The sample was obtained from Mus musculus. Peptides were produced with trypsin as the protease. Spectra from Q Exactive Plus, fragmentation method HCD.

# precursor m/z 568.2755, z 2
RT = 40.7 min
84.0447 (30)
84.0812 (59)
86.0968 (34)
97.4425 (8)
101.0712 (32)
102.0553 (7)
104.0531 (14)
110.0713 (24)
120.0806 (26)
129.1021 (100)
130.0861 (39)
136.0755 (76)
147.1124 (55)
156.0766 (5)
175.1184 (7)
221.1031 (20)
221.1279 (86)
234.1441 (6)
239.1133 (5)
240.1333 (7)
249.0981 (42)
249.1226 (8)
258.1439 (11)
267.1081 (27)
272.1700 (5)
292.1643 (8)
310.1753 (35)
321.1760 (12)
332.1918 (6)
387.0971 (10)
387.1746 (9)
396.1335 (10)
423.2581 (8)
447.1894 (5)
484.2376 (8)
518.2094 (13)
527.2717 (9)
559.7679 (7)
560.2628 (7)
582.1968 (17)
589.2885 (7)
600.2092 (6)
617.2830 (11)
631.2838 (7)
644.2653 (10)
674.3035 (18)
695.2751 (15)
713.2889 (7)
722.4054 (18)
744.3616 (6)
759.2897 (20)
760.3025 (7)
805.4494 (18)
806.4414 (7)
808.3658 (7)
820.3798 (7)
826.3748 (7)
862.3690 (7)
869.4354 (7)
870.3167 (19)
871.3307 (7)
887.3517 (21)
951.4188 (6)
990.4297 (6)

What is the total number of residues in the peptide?
9 residues in total.

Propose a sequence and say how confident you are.
EHM(+15.99)GEILYK
ID confidence: 99%

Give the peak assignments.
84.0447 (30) [immonium E-18]
84.0812 (59) [immonium K-17]
86.0968 (34) [immonium L/I]
97.4425 (8) [unassigned]
101.0712 (32) [unassigned]
102.0553 (7) [a1]
104.0531 (14) [immonium M]
110.0713 (24) [immonium H]
120.0806 (26) [unassigned]
129.1021 (100) [y1-18]
130.0861 (39) [y1-17]
136.0755 (76) [immonium Y]
147.1124 (55) [y1]
156.0766 (5) [unassigned]
175.1184 (7) [unassigned]
221.1031 (20) [unassigned]
221.1279 (86) [unassigned]
234.1441 (6) [unassigned]
239.1133 (5) [a2]
240.1333 (7) [unassigned]
249.0981 (42) [b2-18]
249.1226 (8) [unassigned]
258.1439 (11) [unassigned]
267.1081 (27) [b2]
272.1700 (5) [unassigned]
292.1643 (8) [y2-18]
310.1753 (35) [y2]
321.1760 (12) [unassigned]
332.1918 (6) [unassigned]
387.0971 (10) [unassigned]
387.1746 (9) [unassigned]
396.1335 (10) [b3-18]
423.2581 (8) [y3]
447.1894 (5) [internal-M(+15.99)GEI]
484.2376 (8) [unassigned]
518.2094 (13) [unassigned]
527.2717 (9) [unassigned]
559.7679 (7) [unassigned]
560.2628 (7) [unassigned]
582.1968 (17) [b5-18]
589.2885 (7) [unassigned]
600.2092 (6) [b5]
617.2830 (11) [unassigned]
631.2838 (7) [unassigned]
644.2653 (10) [unassigned]
674.3035 (18) [unassigned]
695.2751 (15) [b6-18]
713.2889 (7) [b6]
722.4054 (18) [y6]
744.3616 (6) [unassigned]
759.2897 (20) [unassigned]
760.3025 (7) [unassigned]
805.4494 (18) [unassigned]
806.4414 (7) [unassigned]
808.3658 (7) [b7-18]
820.3798 (7) [unassigned]
826.3748 (7) [b7]
862.3690 (7) [unassigned]
869.4354 (7) [y7]
870.3167 (19) [unassigned]
871.3307 (7) [unassigned]
887.3517 (21) [unassigned]
951.4188 (6) [unassigned]
990.4297 (6) [unassigned]

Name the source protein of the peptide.
V-type proton ATPase catalytic subunit A (Atp6v1a, P50516), residues 572 to 580.

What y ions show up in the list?
y1, y2, y3, y6 and y7.

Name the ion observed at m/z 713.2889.
Peak m/z 713.2889 -> b6: the first 6 residues (EHMGEI), charge 1+.